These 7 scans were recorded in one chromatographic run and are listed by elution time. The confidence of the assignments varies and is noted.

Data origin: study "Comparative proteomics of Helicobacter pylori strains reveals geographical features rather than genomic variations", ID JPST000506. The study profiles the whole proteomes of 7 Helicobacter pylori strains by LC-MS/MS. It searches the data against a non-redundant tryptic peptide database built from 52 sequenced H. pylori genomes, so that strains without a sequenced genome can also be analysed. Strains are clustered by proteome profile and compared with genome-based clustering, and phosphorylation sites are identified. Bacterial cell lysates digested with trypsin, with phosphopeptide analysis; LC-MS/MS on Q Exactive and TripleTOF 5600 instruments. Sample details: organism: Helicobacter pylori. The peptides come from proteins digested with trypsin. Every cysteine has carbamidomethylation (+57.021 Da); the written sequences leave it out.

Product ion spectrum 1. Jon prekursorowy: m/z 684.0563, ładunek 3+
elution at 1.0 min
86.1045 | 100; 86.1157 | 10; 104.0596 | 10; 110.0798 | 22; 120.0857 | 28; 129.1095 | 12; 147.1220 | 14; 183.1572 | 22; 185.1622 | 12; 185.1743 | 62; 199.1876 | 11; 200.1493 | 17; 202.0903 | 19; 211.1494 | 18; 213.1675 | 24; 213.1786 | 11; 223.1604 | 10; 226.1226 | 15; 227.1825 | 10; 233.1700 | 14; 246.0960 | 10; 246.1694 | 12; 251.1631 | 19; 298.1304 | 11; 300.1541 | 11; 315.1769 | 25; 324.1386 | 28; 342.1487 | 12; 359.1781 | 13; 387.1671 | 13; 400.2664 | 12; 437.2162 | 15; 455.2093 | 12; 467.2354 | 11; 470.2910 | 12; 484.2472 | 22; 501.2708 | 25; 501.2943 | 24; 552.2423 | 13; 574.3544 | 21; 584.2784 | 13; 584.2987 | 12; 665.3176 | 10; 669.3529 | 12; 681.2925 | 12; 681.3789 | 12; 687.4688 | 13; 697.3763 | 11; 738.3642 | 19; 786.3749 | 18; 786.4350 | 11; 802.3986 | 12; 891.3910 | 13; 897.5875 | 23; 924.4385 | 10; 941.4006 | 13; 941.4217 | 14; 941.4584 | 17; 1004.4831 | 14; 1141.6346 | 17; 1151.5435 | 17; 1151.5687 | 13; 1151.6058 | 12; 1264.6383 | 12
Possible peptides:
#1 IVFLGEHLDEPIISNLIK, possible
Measured neutral mass: 2049.147 Da
Labelled peaks: a2 (185.16), y4-NH3 (470.29), y5 (574.35), y8 (897.59), y10 (1141.63)

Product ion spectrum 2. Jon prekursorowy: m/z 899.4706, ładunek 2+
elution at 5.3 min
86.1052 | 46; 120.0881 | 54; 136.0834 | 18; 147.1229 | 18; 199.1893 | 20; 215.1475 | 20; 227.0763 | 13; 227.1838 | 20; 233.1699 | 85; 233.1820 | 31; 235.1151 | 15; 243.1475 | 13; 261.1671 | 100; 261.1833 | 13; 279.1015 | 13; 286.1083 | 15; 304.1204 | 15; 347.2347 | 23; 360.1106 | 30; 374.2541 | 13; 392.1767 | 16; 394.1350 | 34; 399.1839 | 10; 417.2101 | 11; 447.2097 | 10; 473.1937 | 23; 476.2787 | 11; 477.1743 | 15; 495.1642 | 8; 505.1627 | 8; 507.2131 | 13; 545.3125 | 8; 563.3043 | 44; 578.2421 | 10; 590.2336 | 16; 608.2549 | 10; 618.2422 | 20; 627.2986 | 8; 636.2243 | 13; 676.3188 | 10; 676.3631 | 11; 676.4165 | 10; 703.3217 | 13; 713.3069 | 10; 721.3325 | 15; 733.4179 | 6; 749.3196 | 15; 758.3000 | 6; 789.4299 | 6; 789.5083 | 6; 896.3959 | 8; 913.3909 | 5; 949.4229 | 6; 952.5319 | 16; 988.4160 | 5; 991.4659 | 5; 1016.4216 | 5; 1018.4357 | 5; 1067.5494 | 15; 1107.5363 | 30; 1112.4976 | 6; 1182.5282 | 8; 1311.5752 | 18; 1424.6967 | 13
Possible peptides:
#1 IFLLEDDYLLSESIK, probable
Modified residues: none | Formula: C84H132N16O27 | Measured neutral mass: 1796.927 Da
Labelled peaks: b2-H2O (243.15), y3 (347.23), y4 (476.28), y5 (563.30), y8 (952.53), b8-H2O (991.47), y9 (1067.55), y12 (1424.70)

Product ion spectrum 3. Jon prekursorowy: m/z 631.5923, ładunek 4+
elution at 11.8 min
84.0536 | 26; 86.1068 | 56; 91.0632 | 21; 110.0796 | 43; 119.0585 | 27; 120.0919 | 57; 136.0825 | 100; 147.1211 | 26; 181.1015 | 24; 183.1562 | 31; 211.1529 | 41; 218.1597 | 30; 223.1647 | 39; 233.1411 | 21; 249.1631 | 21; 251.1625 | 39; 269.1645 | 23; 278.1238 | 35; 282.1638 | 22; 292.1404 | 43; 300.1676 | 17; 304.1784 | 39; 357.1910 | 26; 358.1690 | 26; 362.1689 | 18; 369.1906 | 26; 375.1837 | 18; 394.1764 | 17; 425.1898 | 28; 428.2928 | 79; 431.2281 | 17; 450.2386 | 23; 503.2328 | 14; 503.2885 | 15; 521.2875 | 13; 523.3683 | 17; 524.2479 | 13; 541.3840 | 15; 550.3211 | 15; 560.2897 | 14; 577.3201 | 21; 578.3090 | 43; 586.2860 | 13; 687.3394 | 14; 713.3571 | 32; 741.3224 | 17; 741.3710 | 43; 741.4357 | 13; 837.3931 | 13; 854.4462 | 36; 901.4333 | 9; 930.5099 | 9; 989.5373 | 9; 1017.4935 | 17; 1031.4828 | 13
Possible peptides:
#1 HLAQAGYIYQVGSGIYNFLPLAK, probable
Modified residues: none | Formula: C120H179N29O31 | Organism: Helicobacter pylori | Measured neutral mass: 2522.340 Da
Labelled peaks: b2-H2O (233.14), b3-H2O (304.18), y4 (428.29), b4 (450.24), b5 (521.29), y5 (541.38), b6-H2O (560.29), b6 (578.31), b7 (741.37), b8 (854.45)

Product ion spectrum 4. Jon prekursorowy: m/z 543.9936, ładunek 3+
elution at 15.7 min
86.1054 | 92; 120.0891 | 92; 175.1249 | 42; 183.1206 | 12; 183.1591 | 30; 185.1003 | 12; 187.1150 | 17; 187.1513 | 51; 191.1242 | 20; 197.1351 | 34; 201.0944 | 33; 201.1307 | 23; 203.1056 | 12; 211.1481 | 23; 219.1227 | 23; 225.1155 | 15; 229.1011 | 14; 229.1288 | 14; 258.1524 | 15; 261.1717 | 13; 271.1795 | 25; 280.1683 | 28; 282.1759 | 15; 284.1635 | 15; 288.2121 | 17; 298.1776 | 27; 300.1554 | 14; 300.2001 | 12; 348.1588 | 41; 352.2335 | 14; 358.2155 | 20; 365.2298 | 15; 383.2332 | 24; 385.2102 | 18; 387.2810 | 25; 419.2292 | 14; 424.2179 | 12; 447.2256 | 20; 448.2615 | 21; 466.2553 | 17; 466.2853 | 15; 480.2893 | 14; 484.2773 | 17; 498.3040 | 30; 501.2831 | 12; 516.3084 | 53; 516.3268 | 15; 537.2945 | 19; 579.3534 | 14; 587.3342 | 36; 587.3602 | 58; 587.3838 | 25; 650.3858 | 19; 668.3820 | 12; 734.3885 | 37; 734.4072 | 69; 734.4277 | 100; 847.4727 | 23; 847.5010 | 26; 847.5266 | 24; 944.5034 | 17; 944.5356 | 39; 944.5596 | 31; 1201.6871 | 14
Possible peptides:
#1 ITTLSVAPLFAEVIR, probable
Modified residues: none | Formula: C76H128N18O21 | Organism: Helicobacter pylori | Measured neutral mass: 1628.959 Da
Labelled peaks: y2-NH3 (271.18), b3-H2O (298.18), int AEV (300.16), int FAE (348.16), int PLF (358.22), y3 (387.28), int FAEV (447.23), y4-H2O (498.30), b5 (516.31), y4 (516.33), y5 (587.36), y6 (734.43), y7 (847.50), y8 (944.56), y11 (1201.69)

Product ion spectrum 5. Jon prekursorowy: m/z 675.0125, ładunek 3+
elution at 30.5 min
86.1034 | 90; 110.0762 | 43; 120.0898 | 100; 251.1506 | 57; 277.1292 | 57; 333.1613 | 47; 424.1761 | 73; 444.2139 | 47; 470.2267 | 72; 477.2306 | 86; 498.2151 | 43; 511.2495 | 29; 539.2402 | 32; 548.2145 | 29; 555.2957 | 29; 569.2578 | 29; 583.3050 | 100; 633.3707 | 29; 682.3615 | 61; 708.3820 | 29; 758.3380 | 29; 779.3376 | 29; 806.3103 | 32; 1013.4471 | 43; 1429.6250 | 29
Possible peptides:
#1 IHFNAVNTLEFFLSQDK, probable
Modified residues: none | Formula: C94H139N23O27 | Organism: Helicobacter pylori | Measured neutral mass: 2022.016 Da
Labelled peaks: b2 (251.15), y4 (477.23), b5 (583.31), b6 (682.36)

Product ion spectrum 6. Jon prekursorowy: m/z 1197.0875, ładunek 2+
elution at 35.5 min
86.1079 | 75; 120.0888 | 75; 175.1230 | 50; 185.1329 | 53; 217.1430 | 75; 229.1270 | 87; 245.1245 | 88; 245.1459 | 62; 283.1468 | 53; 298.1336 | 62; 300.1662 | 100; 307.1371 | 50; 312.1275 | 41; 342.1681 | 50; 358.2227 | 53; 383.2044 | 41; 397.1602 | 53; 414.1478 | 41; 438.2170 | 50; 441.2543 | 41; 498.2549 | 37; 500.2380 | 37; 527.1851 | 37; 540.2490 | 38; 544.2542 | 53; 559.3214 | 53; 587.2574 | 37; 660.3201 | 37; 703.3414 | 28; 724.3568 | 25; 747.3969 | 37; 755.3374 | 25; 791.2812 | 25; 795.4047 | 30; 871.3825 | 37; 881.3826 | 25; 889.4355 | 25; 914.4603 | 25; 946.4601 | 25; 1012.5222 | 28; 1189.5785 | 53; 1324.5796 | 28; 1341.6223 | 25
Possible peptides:
#1 FPIFQGGMGVGISWDELAGNVAK, possible
Measured neutral mass: 2392.160 Da
Labelled peaks: b2 (245.12), y6 (559.32), b7 (747.40), y11 (1189.58)

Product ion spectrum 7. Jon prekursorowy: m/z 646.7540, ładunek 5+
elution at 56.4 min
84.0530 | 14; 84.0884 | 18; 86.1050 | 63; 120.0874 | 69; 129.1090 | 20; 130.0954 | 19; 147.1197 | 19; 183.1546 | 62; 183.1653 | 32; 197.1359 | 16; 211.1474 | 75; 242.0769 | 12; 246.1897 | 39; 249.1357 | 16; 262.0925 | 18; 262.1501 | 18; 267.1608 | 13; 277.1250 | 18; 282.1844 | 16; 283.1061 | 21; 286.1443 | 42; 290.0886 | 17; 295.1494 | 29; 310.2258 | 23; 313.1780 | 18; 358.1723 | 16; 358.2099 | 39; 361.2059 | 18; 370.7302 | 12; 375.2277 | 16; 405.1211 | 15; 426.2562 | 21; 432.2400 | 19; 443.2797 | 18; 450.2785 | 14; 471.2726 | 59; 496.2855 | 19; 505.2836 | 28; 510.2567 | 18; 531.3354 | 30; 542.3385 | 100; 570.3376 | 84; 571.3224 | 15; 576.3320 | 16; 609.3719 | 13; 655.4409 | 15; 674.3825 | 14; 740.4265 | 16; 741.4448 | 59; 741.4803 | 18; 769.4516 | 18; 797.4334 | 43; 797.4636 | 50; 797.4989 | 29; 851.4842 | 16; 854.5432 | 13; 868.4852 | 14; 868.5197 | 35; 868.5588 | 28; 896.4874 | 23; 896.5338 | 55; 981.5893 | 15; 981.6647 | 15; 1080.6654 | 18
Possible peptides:
#1 RSGGIVIGGVIAPIFFATCEDSGALPIVADVK, probable
Modified residues: only the fixed ones | Formula: C146H237N37O43S | Organism: Helicobacter pylori | Measured neutral mass: 3228.734 Da
Labelled peaks: int IAP (282.18), y3 (361.21), b8^2 (370.73), y4 (432.24), b5 (471.27), int PIFF (505.28), a6 (542.34), b6 (570.34), y7 (741.44), b9 (797.46), y8 (854.54), b10 (896.53), b12 (1080.67)